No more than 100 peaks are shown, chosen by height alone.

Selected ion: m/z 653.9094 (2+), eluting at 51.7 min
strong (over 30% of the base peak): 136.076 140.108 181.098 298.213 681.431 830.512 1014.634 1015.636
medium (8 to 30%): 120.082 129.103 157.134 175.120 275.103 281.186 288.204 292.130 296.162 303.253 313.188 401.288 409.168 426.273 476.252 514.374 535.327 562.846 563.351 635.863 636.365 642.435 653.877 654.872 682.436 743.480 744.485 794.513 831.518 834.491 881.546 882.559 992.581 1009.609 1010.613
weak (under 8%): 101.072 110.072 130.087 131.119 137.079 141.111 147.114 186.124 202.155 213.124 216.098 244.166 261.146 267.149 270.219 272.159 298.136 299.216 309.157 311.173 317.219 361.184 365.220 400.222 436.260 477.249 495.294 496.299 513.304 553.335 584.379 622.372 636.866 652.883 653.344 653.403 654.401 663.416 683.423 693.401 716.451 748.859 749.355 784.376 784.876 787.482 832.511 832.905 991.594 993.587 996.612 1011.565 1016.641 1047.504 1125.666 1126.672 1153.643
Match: LK[+56.0262]QSLPPGLAVK
Certainty: strong
Modified residues: propionylation on K2 | Chemical formula: C61H107N15O16 | Error: +1.7 ppm | Intensity explained: 28% | Bond coverage: 7 of 11 | Neutral mass: 1305.804 Da | Order not shown by the fragments: L1-K2, P7-L9, A10-V11
Interpreted peaks: 681.431 (y7), 298.213 (b2), 682.436 (y7 iso1), 129.103 (y1-H2O), 1009.609 (y10), 992.581 (y10-NH3), 881.546 (y9), 426.273 (b3), 794.513 (y8), 1010.613 (y10 iso1), 281.186 (b2-NH3), 535.327 (internal PPGLAV), 147.114 (y1), 584.379 (y6), 993.587 (y10-NH3 iso1), 436.260 (internal PPGLA), 495.294 (b4-H2O), 101.072 (Q immonium), 299.216 (b2 iso1), 513.304 (b4), 130.087 (y1-NH3), 991.594 (y10-H2O), 400.222 (internal K[+56.0262]QS), 270.219 (a2), 365.220 (internal LPPG), 317.219 (y3)

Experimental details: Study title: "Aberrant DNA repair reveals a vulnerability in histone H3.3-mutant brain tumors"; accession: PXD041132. The analysed material came from Homo sapiens. Sample details: strain: U2OS; material: cells (histone gel bands from total extract). Cleavage enzyme: trypsin. The spectra come from Q Exactive HF, and fragmentation was by HCD.